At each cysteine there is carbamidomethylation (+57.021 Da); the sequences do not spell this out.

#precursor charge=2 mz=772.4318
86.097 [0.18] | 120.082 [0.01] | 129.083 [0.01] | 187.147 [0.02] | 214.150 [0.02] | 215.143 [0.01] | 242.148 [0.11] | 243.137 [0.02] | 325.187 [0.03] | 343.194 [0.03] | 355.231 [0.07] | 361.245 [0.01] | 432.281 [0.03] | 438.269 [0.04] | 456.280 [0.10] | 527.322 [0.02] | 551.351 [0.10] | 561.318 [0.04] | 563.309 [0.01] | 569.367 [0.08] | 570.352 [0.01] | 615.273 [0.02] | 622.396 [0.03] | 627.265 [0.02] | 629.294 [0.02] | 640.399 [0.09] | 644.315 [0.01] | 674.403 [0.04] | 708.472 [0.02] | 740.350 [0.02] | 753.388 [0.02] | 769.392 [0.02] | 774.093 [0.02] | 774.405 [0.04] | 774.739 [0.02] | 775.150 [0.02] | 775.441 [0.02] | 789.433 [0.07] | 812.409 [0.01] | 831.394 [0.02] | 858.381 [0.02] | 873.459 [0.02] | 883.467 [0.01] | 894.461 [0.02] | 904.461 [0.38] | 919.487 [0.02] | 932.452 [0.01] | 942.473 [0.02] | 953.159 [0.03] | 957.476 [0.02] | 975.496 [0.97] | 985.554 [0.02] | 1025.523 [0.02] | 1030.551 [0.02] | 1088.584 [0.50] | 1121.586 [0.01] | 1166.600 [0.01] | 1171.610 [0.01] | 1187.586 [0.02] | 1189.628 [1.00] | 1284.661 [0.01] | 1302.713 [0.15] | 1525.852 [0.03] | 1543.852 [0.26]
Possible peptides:
1. GAIITLADDIEATLK [99%]
Modified residues: none; Chemical formula: C68H118N16O24; Calculated mass: 1542.8505 Da; Explained intensity: 85%; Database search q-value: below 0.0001; Precursor neutral mass: 1542.849 Da
Ion assignments:
86.10  imm L/I
242.15  b3
355.23  b4
361.25  y3
432.28  y4
438.27  b5-H2O
456.28  b5
551.35  b6-H2O
561.32  y5
569.37  b6
622.40  b7-H2O
640.40  b7
674.40  y6
789.43  y7
904.46  y8
957.48  y9-H2O
975.50  y9
1088.58  y10
1171.61  y11-H2O
1189.63  y11
1284.66  b13
1302.71  y12
1543.85  prec

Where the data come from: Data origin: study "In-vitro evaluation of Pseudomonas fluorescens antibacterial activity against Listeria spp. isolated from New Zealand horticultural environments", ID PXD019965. The material is from Pseudomonas fluorescens. Conditions of this sample: material: cells; medium: BHI broth; time: 24 h growth; extract: whole-cell lysate, tryptic digest. The peptides result from digestion with trypsin. The spectra were recorded on TripleTOF 6600.